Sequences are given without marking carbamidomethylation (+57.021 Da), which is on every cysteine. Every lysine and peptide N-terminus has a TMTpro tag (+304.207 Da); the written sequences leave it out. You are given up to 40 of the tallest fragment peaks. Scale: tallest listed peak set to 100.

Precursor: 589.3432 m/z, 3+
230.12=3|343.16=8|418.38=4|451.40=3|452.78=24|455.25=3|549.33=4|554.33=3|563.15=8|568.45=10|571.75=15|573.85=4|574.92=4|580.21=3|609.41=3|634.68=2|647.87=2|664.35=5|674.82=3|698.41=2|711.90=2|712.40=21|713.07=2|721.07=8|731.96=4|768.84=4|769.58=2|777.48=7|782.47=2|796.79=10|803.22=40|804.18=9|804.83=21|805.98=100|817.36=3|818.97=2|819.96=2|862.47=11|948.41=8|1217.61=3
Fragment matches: y3 +PAR = 343.16, y5^2 +KE = 452.78, y8 +PTD = 1217.61, y8^2 = 609.41, y9^2 +M = 674.82, b1 +I = 418.38, b2 +M = 549.33, b5 +PTD = 862.47, b6^2 +K = 647.87, b7^2 +E = 712.40, b9^2 +PA = 796.79, y4-NH3 = 455.25
Ranking:
1. IMPTDKEPAR	almost certain
Chemical formula: C65[13C]14H134N16[15N]4O22S | Error: +1.4 ppm | Bonds covered: 6 of 9 | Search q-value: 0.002

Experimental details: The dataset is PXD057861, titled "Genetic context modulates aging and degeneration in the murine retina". organism=Mus musculus. Sample details: material: retina; mixed conditions: nine mouse strains at 4, 12 and 18 months, both sexes, plus pooled carrier channel. Enzyme used for proteolysis: trypsin. Which instrument and fragmentation? Orbitrap Eclipse and CID. MS2 resolution: low (0.5 m/z tolerance).